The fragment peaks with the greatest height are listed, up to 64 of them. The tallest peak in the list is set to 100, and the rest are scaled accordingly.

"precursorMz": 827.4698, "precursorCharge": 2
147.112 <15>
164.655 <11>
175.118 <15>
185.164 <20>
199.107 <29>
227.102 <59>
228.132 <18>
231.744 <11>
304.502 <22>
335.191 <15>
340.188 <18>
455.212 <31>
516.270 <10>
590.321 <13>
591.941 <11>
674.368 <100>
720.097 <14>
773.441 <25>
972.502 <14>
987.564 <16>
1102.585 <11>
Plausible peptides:
#1 LVPELDTIVPLESTK	0.90
Chemical formula: C75H128N16O25
Calculated monoisotopic mass: 1652.9237 Da
Mass error: +0.8 ppm
Matched intensity: 71%
Backbone bonds with an ion: 6 of 14
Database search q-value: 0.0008
Neutral mass: 1652.925 Da
Residues whose order the peaks leave open: L1-L5, T7-I8, P10-E12, S13-T14
Fragment assignments: 147.112 = y(1) | 335.191 = y(3) | 674.368 = y(6) | 773.441 = y(7) | 987.564 = y(9) | 1102.585 = y(10) | 185.164 = a(2) | 199.107 = internal-PE-28 | 227.102 = internal-PE | 340.188 = internal-PEL | 455.212 = internal-PELD

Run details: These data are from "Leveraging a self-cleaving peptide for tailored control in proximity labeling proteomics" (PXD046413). In terms of species, the sample is from Homo sapiens. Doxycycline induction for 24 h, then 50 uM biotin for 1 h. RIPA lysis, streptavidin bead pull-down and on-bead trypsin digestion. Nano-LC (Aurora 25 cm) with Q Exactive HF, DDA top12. Sample conditions: material: cells; extract: streptavidin pull-down of biotinylated proteins. Digestion protease: trypsin. Mass spectrometer: Q Exactive HF. Fragments with a clear isotope pattern were recalculated as singly charged ions.